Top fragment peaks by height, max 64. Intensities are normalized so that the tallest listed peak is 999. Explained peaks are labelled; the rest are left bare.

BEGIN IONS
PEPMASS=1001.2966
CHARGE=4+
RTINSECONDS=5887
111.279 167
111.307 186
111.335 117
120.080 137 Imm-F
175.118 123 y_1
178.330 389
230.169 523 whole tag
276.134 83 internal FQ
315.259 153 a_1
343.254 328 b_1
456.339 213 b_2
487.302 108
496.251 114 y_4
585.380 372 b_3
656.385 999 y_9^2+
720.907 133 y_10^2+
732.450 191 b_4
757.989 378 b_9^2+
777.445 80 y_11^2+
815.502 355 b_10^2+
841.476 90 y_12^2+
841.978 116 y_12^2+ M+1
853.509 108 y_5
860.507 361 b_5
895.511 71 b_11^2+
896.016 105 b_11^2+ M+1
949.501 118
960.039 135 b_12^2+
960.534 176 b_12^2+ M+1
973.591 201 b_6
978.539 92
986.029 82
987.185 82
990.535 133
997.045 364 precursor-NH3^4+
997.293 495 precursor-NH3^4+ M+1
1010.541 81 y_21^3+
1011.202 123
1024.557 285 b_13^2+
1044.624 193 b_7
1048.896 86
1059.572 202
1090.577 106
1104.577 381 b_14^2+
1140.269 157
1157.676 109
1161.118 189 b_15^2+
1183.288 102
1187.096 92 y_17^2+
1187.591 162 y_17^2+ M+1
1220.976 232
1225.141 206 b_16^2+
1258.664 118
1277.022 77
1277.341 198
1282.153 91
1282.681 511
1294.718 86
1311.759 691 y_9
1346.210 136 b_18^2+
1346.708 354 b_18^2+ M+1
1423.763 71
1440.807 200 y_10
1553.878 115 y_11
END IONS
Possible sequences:
1. [+229.1629]-LLEFQLALK[+229.1629]DC[+57.0215]EEC[+57.0215]IQLEPTFIK[+229.1629]GYTR: confident
Elemental formula: C173[13C]12H296N39[15N]3O51S2 | Precursor mass error: -1.0 ppm | Share of listed intensity explained: 72% | Bond coverage: 20 of 26 | Order not shown by the fragments: L8-K9, P19-I22, G24-T26

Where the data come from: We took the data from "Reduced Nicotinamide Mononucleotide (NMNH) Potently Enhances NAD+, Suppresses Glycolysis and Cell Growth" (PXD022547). In terms of species, the sample is from Homo sapiens. Experimental condition: material: cultured cells. Proteins were cut into peptides with trypsin. Fragment spectra were generated by HCD and measured on Orbitrap Fusion Lumos.